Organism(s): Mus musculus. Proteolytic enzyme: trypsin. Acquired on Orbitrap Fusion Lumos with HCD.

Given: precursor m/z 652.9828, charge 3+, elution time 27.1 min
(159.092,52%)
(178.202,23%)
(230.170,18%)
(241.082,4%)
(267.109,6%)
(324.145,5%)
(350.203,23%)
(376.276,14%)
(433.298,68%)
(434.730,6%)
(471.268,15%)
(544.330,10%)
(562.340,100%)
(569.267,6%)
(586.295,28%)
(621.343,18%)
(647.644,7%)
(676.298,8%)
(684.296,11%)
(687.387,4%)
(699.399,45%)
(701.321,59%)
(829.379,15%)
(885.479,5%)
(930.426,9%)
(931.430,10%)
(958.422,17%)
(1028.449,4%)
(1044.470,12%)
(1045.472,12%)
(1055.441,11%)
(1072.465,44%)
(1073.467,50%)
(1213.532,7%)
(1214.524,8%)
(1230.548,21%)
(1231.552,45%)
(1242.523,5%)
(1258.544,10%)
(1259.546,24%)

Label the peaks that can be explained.
ion	m/z
y1	376.276
y2	433.298
y3	562.340
y4	699.399
y4^2+	350.203
y5	885.479
b5	471.268
b6	586.295
b7	701.321
b8	829.379
b9	958.422
b10	1072.465
b11	1258.544
y3-H2O	544.330
y5-NH3^2+	434.730
b6-NH3	569.267
b7-NH3	684.296
b10-NH3	1055.441
a9	930.426
a10	1044.470
a11	1230.548
int(HE)	267.109
int(WH)	324.145
imm. W	159.092
tag ion	230.170
a9 isotope	931.430
a10 isotope	1045.472
b10 isotope	1073.467

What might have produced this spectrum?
{"RSAGVDDQENWHEGK[TMT6plex]": "secure, 99%"}

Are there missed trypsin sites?
1; cleavage was missed after R1.

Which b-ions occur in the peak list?
b5, b6, b7, b8, b9, b10 and b11.

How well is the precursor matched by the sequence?
Error -1.2 ppm vs. calculated m/z 652.9836.